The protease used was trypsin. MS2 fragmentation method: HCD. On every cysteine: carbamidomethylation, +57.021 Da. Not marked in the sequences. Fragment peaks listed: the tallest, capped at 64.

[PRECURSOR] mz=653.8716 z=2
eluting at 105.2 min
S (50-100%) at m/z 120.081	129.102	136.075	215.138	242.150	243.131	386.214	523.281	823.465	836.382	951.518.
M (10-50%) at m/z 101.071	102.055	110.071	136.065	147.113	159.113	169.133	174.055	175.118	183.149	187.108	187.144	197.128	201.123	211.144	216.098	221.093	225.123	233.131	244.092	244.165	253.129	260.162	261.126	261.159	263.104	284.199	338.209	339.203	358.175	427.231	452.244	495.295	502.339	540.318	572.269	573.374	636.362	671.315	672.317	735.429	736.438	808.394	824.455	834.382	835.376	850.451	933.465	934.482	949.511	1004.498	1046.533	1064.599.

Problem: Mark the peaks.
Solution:
175.118 → y1 +R
502.339 → y4 +TLL
573.374 → y5 +A
736.438 → y6 +Y
823.465 → y7 +S
951.518 → y8 +Q
1064.599 → y9 +L
243.131 → b2 +EL
934.482 → y8-NH3
225.123 → b2-H2O
338.209 → b3-H2O
102.055 → a1
215.138 → a2
101.071 → imm Q
136.075 → imm Y

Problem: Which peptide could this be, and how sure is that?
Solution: ELLQSYATLLR
Conf.: 99%
Next best: -